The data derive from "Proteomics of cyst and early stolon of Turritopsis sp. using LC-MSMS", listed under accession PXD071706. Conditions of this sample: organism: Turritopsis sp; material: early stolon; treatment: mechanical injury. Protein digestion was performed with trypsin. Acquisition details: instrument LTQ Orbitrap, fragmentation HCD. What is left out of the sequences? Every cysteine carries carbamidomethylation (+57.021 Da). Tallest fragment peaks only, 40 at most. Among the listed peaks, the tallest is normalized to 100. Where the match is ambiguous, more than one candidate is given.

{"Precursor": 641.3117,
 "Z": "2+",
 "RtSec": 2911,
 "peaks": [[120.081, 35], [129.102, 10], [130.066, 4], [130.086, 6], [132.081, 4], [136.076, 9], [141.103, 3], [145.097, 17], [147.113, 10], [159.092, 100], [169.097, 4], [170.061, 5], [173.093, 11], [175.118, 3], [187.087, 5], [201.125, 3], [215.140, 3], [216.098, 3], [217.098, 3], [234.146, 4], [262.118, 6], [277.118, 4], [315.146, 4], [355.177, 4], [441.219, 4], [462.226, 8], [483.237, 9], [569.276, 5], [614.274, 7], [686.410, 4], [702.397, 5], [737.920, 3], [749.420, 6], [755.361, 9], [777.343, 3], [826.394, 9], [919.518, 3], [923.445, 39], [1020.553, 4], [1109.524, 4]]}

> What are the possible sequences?
TAWPAWQMYK (prob. 99%)

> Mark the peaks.
129.102 is y1-H2O | 130.086 is y1-NH3 | 136.076 is imm(Y) | 141.103 is int. PA-CO | 145.097 is a2 | 147.113 is y1 | 159.092 is imm(W) | 169.097 is int. PA | 173.093 is b2 | 315.146 is int. WQ | 355.177 is int. AWP | 441.219 is y3 | 462.226 is y7 2+ | 483.237 is int. PAWQ | 569.276 is y4 | 614.274 is int. PAWQM | 755.361 is y5 | 777.343 is int. PAWQMY | 826.394 is y6 | 923.445 is y7 | 1109.524 is y8

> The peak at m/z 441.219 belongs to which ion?
The ion y3 accounts for m/z 441.219: the last 3 residues (MYK), charge 1+.

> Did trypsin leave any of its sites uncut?
Count: 0.